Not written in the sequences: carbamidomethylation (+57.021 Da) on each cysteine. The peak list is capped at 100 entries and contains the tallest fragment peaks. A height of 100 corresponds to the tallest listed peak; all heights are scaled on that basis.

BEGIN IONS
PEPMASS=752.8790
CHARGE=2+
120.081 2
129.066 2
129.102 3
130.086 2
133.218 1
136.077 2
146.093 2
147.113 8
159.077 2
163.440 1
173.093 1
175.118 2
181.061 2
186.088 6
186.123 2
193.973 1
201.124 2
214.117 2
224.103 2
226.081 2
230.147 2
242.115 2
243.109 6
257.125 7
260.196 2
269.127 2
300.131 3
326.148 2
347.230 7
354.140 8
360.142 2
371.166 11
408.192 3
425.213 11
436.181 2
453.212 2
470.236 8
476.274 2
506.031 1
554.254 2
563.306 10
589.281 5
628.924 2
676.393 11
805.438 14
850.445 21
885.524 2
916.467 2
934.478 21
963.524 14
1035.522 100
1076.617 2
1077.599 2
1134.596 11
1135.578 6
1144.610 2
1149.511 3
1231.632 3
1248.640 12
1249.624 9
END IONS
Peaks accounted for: 147.113 = y(1) +K, 260.196 = y(2) +I, 347.230 = y(3) +S, 476.274 = y(4) +E, 563.306 = y(5) +S, 676.393 = y(6) +L, 805.438 = y(7) +E, 934.478 = y(8) +E, 1035.522 = y(9) +T, 1134.596 = y(10) +V, 1248.640 = y(11) +N, 129.066 = b(2) +AG, 257.125 = b(3) +Q, 371.166 = b(4) +N, 470.236 = b(5) +V, 129.102 = y(1)-H2O, 130.086 = y(1)-NH3, 916.467 = y(8)-H2O, 354.140 = b(4)-NH3, 453.212 = b(5)-NH3, 554.254 = b(6)-NH3, 186.088 = GQ internal, 186.123 = NV-CO internal, 201.124 = VT internal, 214.117 = NV internal, 243.109 = QN internal, 300.131 = GQN internal, 360.142 = TEE internal
Sequences that fit:
1) AGQNVTEELSESIK 99%
Modifications: none; Calculated mass: 1503.7417 Da; Precursor mass error: +1.2 ppm; Intensity explained: 70%; Observed mass: 1503.743 Da

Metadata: The study covers Spodoptera frugiperda and Trichoplusia ni. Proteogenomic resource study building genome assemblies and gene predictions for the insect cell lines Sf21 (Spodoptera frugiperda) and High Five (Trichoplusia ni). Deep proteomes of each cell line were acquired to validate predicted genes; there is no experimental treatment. The sample: strain: High Five; material: cells; extract: tryptic peptides, high pH reversed-phase prefractionated; method: MaxQuant Andromeda peak list, HCD FTMS. Protease for the digest: trypsin. Fragment peaks have been charge-reduced to 1+ wherever their charge could be determined.